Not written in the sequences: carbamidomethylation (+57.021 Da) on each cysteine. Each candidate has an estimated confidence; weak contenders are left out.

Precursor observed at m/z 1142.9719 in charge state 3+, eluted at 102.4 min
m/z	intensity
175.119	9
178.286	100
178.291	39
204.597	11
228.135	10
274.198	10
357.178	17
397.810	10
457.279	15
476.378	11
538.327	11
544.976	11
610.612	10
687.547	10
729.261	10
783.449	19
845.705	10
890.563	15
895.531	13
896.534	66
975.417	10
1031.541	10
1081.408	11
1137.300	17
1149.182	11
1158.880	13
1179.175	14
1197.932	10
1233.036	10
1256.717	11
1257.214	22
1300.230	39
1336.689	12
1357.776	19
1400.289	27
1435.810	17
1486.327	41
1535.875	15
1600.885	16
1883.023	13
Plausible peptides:
1. VQEVTASLSGVYELILVAATDGTLAADVRPLVR, probability 90%
Elemental formula: C152H256N40O49; Error: +4.9 ppm; Explained intensity: 30%; Cleavages seen: 8 of 32; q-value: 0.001; Protein match: Metalloprotease TldD (tldD, P0AGG8); Residues: 152-184; Organism: Escherichia coli; Precursor neutral mass: 3425.894 Da
Peak assignments: y1 (175.119), y24++ (1256.717), y25++ (1300.230), y27++ (1400.289), y28++ (1435.810), y29++ (1486.327), y30++ (1535.875), b2 (228.135), b3 (357.178), p-NH3+++ (1137.300), y24++ isotope (1257.214)

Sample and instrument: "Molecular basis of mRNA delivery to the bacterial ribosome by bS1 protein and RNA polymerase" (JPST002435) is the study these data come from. The sample was sourced from Escherichia coli. Conditions of this sample: fraction: peptide SEC fraction 10. Protein cleavage by trypsin. Instrument = Orbitrap Fusion Lumos; fragmentation = HCD.